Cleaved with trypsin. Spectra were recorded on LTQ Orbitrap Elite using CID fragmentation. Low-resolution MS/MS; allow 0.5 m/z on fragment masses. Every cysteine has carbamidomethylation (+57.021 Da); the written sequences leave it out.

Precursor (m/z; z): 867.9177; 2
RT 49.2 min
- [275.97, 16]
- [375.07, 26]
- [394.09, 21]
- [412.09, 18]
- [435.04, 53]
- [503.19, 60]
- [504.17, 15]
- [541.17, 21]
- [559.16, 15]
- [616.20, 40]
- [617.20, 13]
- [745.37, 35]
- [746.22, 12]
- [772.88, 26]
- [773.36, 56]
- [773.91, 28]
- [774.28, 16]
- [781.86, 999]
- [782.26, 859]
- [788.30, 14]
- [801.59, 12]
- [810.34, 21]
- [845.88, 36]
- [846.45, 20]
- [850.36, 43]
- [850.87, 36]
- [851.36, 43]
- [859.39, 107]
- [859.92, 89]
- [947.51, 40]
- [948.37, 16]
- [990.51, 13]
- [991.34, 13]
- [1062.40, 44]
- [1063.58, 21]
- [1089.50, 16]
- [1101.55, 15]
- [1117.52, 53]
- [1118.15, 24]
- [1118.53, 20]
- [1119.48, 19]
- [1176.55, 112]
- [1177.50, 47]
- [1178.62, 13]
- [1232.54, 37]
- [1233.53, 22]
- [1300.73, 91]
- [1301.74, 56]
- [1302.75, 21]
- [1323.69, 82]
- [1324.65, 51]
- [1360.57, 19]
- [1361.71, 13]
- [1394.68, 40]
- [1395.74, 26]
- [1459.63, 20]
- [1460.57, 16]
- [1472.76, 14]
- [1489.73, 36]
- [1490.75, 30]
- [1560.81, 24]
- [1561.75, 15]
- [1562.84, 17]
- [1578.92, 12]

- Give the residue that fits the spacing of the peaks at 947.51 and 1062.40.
  Gap of 114.89 observed, consistent with residue mass 115.03 for aspartate (D).

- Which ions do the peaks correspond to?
  503.19 → y4+
745.37 → y6+
947.51 → y8+
1062.40 → y9+
1176.55 → y10+
1323.69 → y11+
1394.68 → y12+
781.86 → y14++
788.30 → b8+
1232.54 → b12+
1360.57 → b13+
1459.63 → b14+
1560.81 → b15+
772.88 → y14-H2O++
394.09 → b5-H2O+
541.17 → b6-H2O+
504.17 → y4+ isotope
746.22 → y6+ isotope
948.37 → y8+ isotope
1063.58 → y9+ isotope
1177.50 → y10+ isotope
1233.53 → b12+ isotope
1324.65 → y11+ isotope
1361.71 → b13+ isotope
1395.74 → y12+ isotope
1460.57 → b14+ isotope
1561.75 → b15+ isotope

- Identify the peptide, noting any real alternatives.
    TAPAAFNDSDEIQVTR: very high

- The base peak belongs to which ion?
  m/z 781.86 is assigned as y14++, that is, the last 14 residues (PAAFNDSDEIQVTR), charge 2+.

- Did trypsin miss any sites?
  No missed cleavages.